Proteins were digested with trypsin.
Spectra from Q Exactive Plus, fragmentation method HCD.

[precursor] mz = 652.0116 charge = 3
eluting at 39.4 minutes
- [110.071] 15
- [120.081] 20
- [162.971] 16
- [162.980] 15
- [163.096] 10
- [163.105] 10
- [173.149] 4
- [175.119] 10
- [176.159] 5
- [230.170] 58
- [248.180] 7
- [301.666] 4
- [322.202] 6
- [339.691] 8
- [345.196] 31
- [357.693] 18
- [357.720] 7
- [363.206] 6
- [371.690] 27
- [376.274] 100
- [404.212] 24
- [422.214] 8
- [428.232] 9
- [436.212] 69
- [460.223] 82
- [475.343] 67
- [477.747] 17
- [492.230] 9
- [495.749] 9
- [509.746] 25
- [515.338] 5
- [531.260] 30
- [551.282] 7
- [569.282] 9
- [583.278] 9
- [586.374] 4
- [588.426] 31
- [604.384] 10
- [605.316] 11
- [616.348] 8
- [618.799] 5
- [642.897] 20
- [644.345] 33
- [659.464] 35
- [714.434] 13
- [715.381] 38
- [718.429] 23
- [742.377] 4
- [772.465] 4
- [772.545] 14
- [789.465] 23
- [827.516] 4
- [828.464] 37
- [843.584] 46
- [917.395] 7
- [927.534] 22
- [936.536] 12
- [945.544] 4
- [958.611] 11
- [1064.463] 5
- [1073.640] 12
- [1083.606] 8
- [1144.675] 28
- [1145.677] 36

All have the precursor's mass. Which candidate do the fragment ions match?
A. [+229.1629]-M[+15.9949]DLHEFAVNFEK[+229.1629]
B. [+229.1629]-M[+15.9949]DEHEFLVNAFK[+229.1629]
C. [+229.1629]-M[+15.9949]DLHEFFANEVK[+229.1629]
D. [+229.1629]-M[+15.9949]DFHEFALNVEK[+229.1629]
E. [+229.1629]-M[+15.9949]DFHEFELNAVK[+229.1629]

Choose C, [+229.1629]-M[+15.9949]DLHEFFANEVK[+229.1629]. Matched b and y ions: 9 for A, 2 for B, 15 for C, 5 for D and 3 for E.

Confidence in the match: very high, 99%
Peak identities: imm H = 110.071; imm F = 120.081; tag ion = 230.170; b4^2 = 371.690; y1 = 376.274; b2-64 = 428.232; b5^2 = 436.212; y2 = 475.343; b2 = 492.230; b6^2 = 509.746; b7^2 = 583.278; y3-18 = 586.374; y3 = 604.384; b3 = 605.316; b8^2 = 618.799; y4 = 718.429; b4 = 742.377; y5 = 789.465; y6 = 936.536; y7 = 1083.606